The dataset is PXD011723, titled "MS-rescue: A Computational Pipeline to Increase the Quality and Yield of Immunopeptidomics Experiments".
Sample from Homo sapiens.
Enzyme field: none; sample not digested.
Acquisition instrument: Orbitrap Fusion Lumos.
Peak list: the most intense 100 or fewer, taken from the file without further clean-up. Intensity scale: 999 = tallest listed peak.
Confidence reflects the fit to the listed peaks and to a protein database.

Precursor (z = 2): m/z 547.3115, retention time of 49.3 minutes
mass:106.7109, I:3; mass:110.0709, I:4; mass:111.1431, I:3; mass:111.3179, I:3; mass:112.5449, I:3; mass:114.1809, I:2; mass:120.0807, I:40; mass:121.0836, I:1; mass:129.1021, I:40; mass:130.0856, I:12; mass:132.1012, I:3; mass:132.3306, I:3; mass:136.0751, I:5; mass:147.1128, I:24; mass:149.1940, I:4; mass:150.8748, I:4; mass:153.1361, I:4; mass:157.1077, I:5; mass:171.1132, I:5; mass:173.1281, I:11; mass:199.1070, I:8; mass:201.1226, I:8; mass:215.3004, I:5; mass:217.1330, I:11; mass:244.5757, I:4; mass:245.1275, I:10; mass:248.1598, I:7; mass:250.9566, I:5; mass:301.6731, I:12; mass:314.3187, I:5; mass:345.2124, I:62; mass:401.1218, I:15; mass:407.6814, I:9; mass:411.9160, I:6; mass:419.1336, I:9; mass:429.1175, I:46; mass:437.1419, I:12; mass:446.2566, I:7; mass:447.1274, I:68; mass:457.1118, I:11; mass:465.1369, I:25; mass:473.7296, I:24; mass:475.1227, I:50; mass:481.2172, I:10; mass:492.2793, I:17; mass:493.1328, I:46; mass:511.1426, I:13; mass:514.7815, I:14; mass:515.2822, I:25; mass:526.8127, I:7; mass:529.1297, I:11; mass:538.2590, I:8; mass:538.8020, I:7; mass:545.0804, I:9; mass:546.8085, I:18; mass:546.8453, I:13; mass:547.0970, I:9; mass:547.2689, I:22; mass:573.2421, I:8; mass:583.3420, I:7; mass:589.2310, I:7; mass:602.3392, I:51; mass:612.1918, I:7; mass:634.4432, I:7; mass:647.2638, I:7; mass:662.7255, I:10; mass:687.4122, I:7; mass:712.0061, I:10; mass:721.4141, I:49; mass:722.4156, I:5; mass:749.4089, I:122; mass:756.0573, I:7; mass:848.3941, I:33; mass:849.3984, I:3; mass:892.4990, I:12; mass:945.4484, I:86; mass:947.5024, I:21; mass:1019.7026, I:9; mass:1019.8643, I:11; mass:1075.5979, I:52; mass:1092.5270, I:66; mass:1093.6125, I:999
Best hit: RVAFQFPTK
Confidence: probable
Modified residues: none | Formula: C52H80N14O12 | Calculated mass: 1092.6080 Da | Error: +0.4 ppm | Explained intensity: 61% | From protein: Cell division cycle-associated 7-like protein (CDCA7L, Q96GN5) | Position in protein: 143-151 | Precursor neutral mass: 1092.608 Da | Order not fixed by the main ion series: R1-Q5
Fragment assignments: 120.0807 = imm(F) | 121.0836 = imm(F) iso1 | 129.1021 = y1-H2O | 130.0856 = y1-NH3 | 147.1128 = y1 | 248.1598 = y2 | 301.6731 = b5^2+ | 345.2124 = y3 | 492.2793 = y4 | 538.8020 = p-NH3^2+ | 602.3392 = b5 | 721.4141 = a6 | 722.4156 = a6 iso1 | 749.4089 = b6 | 947.5024 = b8 | 1093.6125 = p